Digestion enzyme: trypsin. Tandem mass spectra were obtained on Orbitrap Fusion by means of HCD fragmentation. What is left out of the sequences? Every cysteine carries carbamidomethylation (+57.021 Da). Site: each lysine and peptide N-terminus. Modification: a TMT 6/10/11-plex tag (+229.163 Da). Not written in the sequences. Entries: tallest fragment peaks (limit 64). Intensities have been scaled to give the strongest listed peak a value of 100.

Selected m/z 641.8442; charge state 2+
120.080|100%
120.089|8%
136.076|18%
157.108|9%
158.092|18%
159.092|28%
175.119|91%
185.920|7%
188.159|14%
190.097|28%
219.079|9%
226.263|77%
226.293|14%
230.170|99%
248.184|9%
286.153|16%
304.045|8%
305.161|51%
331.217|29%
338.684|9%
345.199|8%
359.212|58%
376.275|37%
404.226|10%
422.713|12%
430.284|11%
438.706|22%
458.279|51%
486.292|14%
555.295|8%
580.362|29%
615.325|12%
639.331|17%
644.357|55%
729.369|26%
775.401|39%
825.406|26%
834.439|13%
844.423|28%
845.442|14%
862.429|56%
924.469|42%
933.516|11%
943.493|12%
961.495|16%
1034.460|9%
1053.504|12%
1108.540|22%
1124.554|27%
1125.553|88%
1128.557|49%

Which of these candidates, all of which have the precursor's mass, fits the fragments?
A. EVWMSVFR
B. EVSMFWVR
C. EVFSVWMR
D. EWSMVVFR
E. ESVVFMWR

EVWMSVFR, candidate A.

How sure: secure
Labelled peaks:
ion	m/z
immonium F	120.08
intact tag	230.17
y1	175.12
b1	359.21
b5	862.43
b3	644.36
b2	458.28
y2-17	305.16
y7	924.47
b4	775.40
a1	331.22
b5-18	844.42
immonium W	159.09
y6	825.41
y1-17	158.09
y5	639.33
int. VW	286.15
b6	961.50
a5	834.44
b6-18	943.49
a2	430.28
y3-17	404.23
int. MS	219.08
y1-18	157.11